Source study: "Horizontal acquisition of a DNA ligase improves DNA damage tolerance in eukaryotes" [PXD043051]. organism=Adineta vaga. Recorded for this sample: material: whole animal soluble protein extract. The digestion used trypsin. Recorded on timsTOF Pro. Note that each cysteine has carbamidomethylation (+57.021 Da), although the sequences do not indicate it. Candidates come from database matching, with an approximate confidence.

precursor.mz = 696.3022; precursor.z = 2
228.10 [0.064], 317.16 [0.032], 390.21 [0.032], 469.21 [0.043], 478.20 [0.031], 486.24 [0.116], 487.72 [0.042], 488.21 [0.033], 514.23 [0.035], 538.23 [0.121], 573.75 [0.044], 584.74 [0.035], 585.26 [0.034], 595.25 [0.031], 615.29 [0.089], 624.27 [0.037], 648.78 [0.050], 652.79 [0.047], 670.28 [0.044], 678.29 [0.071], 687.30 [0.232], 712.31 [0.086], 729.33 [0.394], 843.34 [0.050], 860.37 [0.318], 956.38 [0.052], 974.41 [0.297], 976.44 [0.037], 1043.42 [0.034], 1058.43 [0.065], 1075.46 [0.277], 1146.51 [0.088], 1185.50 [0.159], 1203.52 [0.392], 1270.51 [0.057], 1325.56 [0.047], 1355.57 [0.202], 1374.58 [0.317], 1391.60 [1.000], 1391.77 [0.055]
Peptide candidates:
1. STGATNMNEHSSR - 99%
Modifications: none
Formula: C52H86N20O23S
Theoretical neutral mass: 1390.5895 Da
Error: +0.2 ppm
Share of listed intensity explained: 77%
Cleavages seen: 10 of 12
Assigned peaks: parent (1391.60), y6 (729.33), y11 (1203.52), y7 (860.37), y8 (974.41), y9 (1075.46), parent-18^2 (687.30), y11-18 (1185.50), y9^2 (538.23), y4 (486.24), y5 (615.29), y10 (1146.51), y6-17 (712.31), y9-17 (1058.43), b3-18 (228.10), y7-17 (843.34), y12^2 (652.79), y10^2 (573.75), y4-17 (469.21), y8^2 (487.72), b6-18 (514.23), b10 (1043.42)